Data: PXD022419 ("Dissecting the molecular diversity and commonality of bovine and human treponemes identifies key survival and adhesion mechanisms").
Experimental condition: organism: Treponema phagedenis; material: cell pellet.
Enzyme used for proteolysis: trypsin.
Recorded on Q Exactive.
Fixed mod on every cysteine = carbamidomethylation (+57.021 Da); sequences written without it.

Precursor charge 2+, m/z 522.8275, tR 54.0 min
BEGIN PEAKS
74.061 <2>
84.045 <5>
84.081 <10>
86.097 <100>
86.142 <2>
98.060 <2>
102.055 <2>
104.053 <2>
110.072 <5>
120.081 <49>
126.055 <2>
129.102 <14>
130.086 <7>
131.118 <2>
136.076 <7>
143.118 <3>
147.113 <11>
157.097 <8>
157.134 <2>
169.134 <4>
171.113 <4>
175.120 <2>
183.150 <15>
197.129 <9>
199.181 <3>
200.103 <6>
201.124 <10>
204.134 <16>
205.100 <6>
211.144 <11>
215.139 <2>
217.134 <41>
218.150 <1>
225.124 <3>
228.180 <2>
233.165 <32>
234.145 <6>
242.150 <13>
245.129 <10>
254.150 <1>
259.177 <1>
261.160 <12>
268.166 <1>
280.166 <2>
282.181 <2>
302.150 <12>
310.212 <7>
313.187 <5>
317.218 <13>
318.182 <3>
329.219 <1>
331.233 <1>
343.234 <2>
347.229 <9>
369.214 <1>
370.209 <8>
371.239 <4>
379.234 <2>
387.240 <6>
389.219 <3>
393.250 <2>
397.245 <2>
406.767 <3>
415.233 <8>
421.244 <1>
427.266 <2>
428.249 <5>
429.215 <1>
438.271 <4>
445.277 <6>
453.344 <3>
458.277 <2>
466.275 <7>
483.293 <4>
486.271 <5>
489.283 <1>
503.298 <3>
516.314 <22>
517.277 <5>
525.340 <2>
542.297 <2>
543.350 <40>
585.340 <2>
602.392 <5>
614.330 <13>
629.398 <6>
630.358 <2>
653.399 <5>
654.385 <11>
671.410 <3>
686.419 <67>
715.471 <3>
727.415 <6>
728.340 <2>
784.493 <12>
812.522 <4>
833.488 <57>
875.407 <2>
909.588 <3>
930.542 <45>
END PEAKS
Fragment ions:
mz,ion
84.045,imm(Q-NH3)
84.081,imm(K-NH3)
86.097,imm(L/I)
120.081,imm(F)
129.102,y1-H2O
130.086,y1-NH3
147.113,y1
215.139,y4-NH3^2+
233.165,a2
234.145,y2
261.160,b2
310.212,internal PVL
329.219,y3-H2O
347.229,y3
389.219,internal FLQ
397.245,internal PVLS
438.271,internal LQPV
486.271,internal FLQP
525.340,y5-H2O
543.350,y5
653.399,y6-H2O
654.385,y6-NH3
671.410,y6
784.493,y7
Top candidate: LFLQPVLSK [near certain, 99%]
Modified residues: none
Mass error: +2.4 ppm
Bonds covered: 6 of 8
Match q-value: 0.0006
Neutral mass: 1043.640 Da
Residues whose order the peaks leave open: L1-F2, P5-V6
Likely interfering peptide: IPFGIAQIGK [z=2] - y2 204.134, b2 211.144, y3 317.218, b4 415.233, y4 445.277, y5 516.314, y6 629.398, y7 686.419, b7 727.415, y8 833.488, y9 930.542